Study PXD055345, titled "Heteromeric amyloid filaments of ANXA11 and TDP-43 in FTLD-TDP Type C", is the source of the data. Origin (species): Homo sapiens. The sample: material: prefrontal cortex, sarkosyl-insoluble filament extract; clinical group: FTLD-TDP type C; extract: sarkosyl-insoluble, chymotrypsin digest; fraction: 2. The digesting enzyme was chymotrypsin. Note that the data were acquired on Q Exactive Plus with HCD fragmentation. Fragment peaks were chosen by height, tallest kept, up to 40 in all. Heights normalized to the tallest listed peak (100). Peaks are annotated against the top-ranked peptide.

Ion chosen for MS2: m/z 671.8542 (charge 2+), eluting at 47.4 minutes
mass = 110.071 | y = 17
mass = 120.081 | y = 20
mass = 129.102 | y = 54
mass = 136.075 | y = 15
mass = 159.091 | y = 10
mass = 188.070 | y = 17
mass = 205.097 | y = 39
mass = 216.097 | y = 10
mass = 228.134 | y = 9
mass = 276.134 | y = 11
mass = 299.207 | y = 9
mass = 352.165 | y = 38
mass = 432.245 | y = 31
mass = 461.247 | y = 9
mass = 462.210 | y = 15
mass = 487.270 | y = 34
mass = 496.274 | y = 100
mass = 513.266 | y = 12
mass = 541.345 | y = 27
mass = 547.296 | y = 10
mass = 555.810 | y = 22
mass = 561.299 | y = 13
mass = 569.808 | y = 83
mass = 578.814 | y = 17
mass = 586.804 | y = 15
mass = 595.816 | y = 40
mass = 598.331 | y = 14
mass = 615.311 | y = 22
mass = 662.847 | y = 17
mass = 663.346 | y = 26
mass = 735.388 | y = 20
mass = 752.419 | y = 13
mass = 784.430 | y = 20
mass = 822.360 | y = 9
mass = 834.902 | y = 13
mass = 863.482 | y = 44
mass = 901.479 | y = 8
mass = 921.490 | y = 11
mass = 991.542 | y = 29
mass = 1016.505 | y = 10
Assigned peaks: 205.097 (y1), 352.165 (y2), 901.479 (y6), 1016.505 (y7), 586.804 (y9(2+)), 615.311 (y10(2+)), 228.134 (b3), 598.331 (b6), 735.388 (b7), 863.482 (b8), 432.245 (b8(2+)), 991.542 (b9), 496.274 (b9(2+)), 569.808 (b10(2+)), 462.210 (y3-18), 487.270 (b9-18(2+)), 561.299 (b10-17(2+)), 662.847 (precursor-18(2+)), 663.346 (precursor-17(2+)), 276.134 (int QF), 110.071 (imm(H)), 120.081 (imm(F)), 159.091 (imm(W))
Proposed peptide: LGGVDRHKQFW [0.99]
PTMs: none | Chemical formula: C62H91N19O15 | Calculated mass: 1341.6942 Da | Precursor error: -0.3 ppm | Bond coverage: 10 of 10 | Protein match: ADP/ATP translocase 1 (SLC25A4, P12235) | Measured neutral mass: 1341.694 Da | Order not fixed by the main ion series: none
Probably co-isolated: NTKFESDPATHNEPGVRL [z=3] - 216.097 (b2), 541.345 (y5), 784.430 (y7), 822.360 (b7), 921.490 (y8)